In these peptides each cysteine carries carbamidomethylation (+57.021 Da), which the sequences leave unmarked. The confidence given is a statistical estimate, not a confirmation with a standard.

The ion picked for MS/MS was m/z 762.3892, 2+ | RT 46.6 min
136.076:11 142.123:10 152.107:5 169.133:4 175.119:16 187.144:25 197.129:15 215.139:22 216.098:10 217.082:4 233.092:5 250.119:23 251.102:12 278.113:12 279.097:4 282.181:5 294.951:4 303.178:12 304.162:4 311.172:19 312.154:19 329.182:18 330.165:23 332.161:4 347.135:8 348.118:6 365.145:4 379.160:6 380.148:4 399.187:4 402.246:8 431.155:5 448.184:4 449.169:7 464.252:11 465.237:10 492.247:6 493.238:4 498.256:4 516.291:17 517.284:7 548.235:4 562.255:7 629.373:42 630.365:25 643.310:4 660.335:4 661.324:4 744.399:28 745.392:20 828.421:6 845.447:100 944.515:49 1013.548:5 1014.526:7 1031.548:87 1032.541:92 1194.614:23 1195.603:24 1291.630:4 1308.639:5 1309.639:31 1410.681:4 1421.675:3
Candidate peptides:
1. LTN(+0.98)YSVTDLNVQR [almost certain]
Modifications: deamidation on N3
Elemental formula: C65H106N18O24
Theoretical neutral mass: 1522.7627 Da
Precursor mass error: +0.7 ppm
Matched intensity: 61%
Backbone bonds with an ion: 12 of 12
From protein: Interferon gamma (IFNG, P01579)
Protein positions: 118-130
Observed mass: 1522.764 Da
What each peak is: [(845.447, "y7"), (1031.548, "y9"), (944.515, "y8"), (629.373, "y5"), (1309.639, "y11"), (744.399, "y6"), (187.144, "a2"), (1194.614, "y10"), (330.165, "b3"), (215.139, "b2"), (312.154, "b3-18"), (516.291, "y4"), (175.119, "y1"), (197.129, "b2-18"), (251.102, "internal YS"), (303.178, "y2"), (136.076, "Imm-Y"), (464.252, "y8-17(2+)"), (402.246, "y3"), (1014.526, "y9-17"), (562.255, "b5-18"), (828.421, "y7-17"), (233.092, "internal YS-18"), (1410.681, "y12"), (279.097, "internal N(+0.98)Y"), (1291.630, "y11-18"), (661.324, "b6-18"), (217.082, "internal TN(+0.98)"), (380.148, "internal TN(+0.98)Y")]

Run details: The biological source of the sample is Homo sapiens. Proteolytic enzyme: trypsin. Frag. method: HCD.